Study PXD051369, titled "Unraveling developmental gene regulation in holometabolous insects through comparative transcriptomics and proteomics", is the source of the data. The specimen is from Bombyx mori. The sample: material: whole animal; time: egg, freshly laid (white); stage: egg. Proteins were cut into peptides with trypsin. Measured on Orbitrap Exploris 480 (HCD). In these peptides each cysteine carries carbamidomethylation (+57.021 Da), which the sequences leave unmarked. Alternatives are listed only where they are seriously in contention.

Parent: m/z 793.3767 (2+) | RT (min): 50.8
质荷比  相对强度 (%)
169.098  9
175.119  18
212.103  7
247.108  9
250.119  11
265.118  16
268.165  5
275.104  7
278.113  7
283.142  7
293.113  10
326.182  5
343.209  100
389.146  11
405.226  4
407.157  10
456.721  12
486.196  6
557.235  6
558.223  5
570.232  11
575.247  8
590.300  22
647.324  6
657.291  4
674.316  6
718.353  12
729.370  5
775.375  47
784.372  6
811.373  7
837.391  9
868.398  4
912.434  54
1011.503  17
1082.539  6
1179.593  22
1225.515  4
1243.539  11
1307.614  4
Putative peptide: EYNPAVHGPYDPAR
ID confidence: 0.99
PTMs: none | Elemental formula: C71H100N20O22 | Precursor error: +4.2 ppm | Protein: Mitochondrial ATP synthase F chain (A0A8R2AQH8) | Species: Bombyx mori | Order not fixed by the main ion series: E1-Y2, P9-D11, P12-A13
Annotated peaks: 175.12 -> y1, 343.21 -> y3, 718.35 -> y6, 775.38 -> y7, 912.43 -> y8, 456.72 -> y8^2, 1011.50 -> y9, 1082.54 -> y10, 1179.59 -> y11, 590.30 -> y11^2, 647.32 -> y12^2, 293.11 -> b2, 407.16 -> b3, 575.25 -> b5, 674.32 -> b6, 811.37 -> b7, 868.40 -> b8, 1243.54 -> b11, 326.18 -> y3-NH3, 275.10 -> b2-H2O, 389.15 -> b3-H2O, 486.20 -> b4-H2O, 557.24 -> b5-H2O, 558.22 -> b5-NH3, 657.29 -> b6-NH3, 265.12 -> a2, 784.37 -> p-H2O^2, 169.10 -> PA internal, 212.10 -> NP internal, 250.12 -> YN-CO internal, 268.17 -> PAV internal, 278.11 -> YN internal, 283.14 -> NPA internal, 405.23 -> PAVH internal